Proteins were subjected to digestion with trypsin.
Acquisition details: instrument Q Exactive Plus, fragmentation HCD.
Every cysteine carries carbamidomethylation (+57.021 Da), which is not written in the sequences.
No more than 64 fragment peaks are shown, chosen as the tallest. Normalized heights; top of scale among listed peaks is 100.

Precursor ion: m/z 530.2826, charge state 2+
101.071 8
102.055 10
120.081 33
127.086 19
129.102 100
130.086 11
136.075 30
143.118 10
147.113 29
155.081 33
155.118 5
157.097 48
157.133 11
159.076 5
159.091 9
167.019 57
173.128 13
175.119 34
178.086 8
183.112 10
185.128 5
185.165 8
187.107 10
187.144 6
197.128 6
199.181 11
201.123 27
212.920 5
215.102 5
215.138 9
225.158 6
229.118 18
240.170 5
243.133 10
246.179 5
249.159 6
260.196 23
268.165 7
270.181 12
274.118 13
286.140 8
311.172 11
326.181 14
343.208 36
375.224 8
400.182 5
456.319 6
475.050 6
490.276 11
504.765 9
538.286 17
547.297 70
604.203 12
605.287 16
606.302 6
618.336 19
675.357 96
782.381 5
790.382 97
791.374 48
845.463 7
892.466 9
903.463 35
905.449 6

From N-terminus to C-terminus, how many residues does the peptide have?
11 residues.

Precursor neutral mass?
1058.551 Da = 2 × (m/z − 1.00728).

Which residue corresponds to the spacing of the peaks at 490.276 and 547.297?
Difference 57.021, in line with glycine (G) (residue mass 57.021).

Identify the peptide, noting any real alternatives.
GVLDGAGFPAR (99%)

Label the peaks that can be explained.
a2 = 129.102 | y8 = 790.382 | y7 = 675.357 | y5 = 547.297 | b2 = 157.097 | y3 = 343.208 | y9 = 903.463 | y1 = 175.119 | immonium F = 120.081 | internal LD-CO = 201.123 | y6 = 618.336 | internal LD = 229.118 | y3-NH3 = 326.181 | b3 = 270.181 | y4 = 490.276 | internal LDG = 286.140

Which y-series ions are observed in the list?
y1, y3, y4, y5, y6, y7, y8 and y9.

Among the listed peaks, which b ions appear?
b2 and b3.

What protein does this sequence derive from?
Trafficking protein particle complex subunit (AXG93_4225s1190, A0A176WU32), residues 124 to 134.

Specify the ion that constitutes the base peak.
You are looking at a2 at m/z 129.102, which corresponds to the first 2 residues (GV), charge 1+, minus CO.